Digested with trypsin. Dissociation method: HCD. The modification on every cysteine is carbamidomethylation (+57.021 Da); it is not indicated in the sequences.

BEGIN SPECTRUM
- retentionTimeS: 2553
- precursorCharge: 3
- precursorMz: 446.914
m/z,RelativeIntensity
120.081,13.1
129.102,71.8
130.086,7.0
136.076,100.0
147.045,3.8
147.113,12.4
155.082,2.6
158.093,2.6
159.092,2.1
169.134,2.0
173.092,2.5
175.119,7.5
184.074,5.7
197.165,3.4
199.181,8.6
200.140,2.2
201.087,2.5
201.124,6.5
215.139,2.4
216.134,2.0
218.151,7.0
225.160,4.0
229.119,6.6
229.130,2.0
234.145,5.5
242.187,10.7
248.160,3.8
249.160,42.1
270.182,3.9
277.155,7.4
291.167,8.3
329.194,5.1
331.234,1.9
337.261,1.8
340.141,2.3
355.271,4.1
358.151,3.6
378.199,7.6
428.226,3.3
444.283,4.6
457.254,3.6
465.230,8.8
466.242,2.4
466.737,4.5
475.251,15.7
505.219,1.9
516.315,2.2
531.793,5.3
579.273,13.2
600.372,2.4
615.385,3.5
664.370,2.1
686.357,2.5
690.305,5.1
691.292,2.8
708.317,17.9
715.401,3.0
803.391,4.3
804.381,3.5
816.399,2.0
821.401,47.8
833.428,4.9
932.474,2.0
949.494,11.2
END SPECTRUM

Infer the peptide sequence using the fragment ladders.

The precursor ion at m/z 446.914 carries charge 3+, so its neutral mass is 1337.720 Da.

Reading from the C-terminal end, the y series starts at water plus a proton (19.018):
y1 147.113: +128.095 = K
y2 234.145: +87.032 = S
y3 291.167: +57.022 = G
y4 378.199: +87.032 = S
y5 465.230: +87.031 = S
y6 579.273: +114.043 = N
y7 708.317: +129.044 = E
y8 821.401: +113.084 = L/I
y9 949.494: +128.093 = K
Delta mass, final y ion to intact peptide (MH+): 389.23 = an unread stretch

Result: [gap 389.23]KLENSSGSK, incomplete where a mass is shown. Each L may be isoleucine.

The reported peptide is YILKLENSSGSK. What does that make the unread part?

- YIL: calculated 389.231, observed 389.23
Total: 1337.719 Da calculated, 1337.720 Da from the precursor.

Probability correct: 0.99
Fragment assignments: {"y1": 147.113, "y2": 234.145, "y3": 291.167, "y4": 378.199, "y5": 465.230, "y6": 579.273, "y7": 708.317, "y8": 821.401, "y9": 949.494, "y9++": 475.251, "y10++": 531.793, "b2": 277.155, "y1-H2O": 129.102, "y1-NH3": 130.086, "y2-H2O": 216.134, "y7-H2O": 690.305, "y7-NH3": 691.292, "y8-H2O": 803.391, "y8-NH3": 804.381, "y9-NH3": 932.474, "y9-H2O++": 466.242, "y9-NH3++": 466.737, "a2": 249.160, "internal LK": 242.187, "internal ILK": 355.271, "imm Y": 136.076}